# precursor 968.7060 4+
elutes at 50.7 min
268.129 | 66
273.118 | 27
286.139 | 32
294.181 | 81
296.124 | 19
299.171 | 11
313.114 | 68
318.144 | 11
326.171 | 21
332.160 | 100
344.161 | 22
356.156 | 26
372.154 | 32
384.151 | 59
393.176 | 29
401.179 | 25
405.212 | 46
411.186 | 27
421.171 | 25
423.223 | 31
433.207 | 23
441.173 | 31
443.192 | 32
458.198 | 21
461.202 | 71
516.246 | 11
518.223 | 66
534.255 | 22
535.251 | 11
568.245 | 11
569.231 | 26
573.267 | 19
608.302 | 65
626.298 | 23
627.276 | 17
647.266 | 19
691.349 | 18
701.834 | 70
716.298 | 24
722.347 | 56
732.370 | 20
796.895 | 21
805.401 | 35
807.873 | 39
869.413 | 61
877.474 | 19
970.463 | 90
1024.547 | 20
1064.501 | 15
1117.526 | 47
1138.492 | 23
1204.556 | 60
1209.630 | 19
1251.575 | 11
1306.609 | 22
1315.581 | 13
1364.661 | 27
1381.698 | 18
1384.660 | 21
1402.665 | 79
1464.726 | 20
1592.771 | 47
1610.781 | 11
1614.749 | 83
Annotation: y2 (294.181) | y3 (423.223) | y5 (608.302) | y6 (722.347) | y7 (869.413) | y8 (970.463) | y9 (1117.526) | y10 (1204.556) | y12 (1402.665) | y12^2+ (701.834) | y14 (1614.749) | y14^2+ (807.873) | b3 (273.118) | b5 (401.179) | b6 (458.198) | b14 (1381.698) | b14^2+ (691.349) | b16^2+ (805.401) | y3-H2O (405.212) | y4-NH3 (534.255) | y12-H2O (1384.660) | b4-NH3 (313.114) | b5-NH3 (384.151) | b6-NH3 (441.173) | b7-H2O (568.245) | b7-NH3 (569.231) | b8-NH3 (716.298) | b12-NH3 (1138.492) | b13-NH3 (1251.575) | b13-NH3^2+ (626.298) | b14-NH3 (1364.661) | b15-NH3^2+ (732.370) | b16-NH3 (1592.771) | b16-NH3^2+ (796.895) | GEV-H2O internal (268.129) | GEV internal (286.139) | VEP internal (326.171) | PYA internal (332.160) | PDPT internal (411.186) | YAEG internal (421.171) | FGEV internal (433.207) | EPYA internal (461.202) | PYAEG internal (518.223)
Putative peptide: QSGGAGQFGEVHLIVEPYAEGMPDPTSFTFNGQEFK - fairly high, 90%
PTMs: none

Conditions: Digest: trypsin. Acquired on Q Exactive with HCD.